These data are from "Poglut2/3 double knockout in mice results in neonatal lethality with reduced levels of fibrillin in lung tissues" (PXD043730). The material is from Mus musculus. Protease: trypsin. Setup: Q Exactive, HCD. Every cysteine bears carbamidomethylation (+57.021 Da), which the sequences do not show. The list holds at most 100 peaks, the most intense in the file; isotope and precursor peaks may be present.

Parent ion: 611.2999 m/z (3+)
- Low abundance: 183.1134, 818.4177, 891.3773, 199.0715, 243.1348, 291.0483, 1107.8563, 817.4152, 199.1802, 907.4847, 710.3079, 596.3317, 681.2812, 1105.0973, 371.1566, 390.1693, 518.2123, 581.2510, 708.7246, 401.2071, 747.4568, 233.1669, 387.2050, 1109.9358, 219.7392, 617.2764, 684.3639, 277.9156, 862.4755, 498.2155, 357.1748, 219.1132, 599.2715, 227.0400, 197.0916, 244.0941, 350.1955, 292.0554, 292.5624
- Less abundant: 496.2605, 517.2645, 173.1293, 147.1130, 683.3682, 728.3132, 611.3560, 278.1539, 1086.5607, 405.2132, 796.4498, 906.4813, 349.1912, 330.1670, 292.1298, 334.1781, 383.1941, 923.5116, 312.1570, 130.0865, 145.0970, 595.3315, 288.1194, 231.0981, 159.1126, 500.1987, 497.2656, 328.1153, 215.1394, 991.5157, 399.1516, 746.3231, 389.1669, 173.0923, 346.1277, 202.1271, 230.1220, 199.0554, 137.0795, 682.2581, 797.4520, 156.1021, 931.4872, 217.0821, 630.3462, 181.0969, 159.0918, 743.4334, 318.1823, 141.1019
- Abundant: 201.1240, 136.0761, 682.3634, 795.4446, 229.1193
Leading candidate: DLTADTEYQISVFAMK, confident
Mods: none
Explained intensity: 73%
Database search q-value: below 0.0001
Source protein: Collagen alpha-1(XII) chain (Col12a1, Q60847)
Position in protein: 393-408
Taxon: Mus musculus
Neutral mass: 1830.878 Da
Interpreted peaks:
mz,ion
147.1130,y1
278.1539,y2
349.1912,y3
496.2605,y4
595.3315,y5
682.3634,y6
795.4446,y7
923.5116,y8
1086.5607,y9
229.1193,b2
330.1670,b3
401.2071,b4
617.2764,b6
746.3231,b7
130.0865,y1-17
906.4813,y8-17
312.1570,b3-18
383.1941,b4-18
498.2155,b5-18
599.2715,b6-18
728.3132,b7-18
891.3773,b8-18
201.1240,a2
145.0970,int TA-28
173.0923,int TA
199.0715,int DT-18
215.1394,int LT
217.0821,int DT
219.1132,int FA
231.0981,int TE
288.1194,int TAD
292.1298,int YQ
318.1823,int VFA
328.1153,int DTE-18
334.1781,int SVF
346.1277,int DTE
389.1669,int TADT
405.2132,int YQI
136.0761,immonium Y
137.0795,immonium Y iso1
202.1271,a2 iso1
230.1220,b2 iso1
350.1955,y3 iso1
497.2656,y4 iso1
596.3317,y5 iso1
683.3682,y6 iso1
796.4498,y7 iso1
797.4520,y7 iso2
907.4847,y8-17 iso1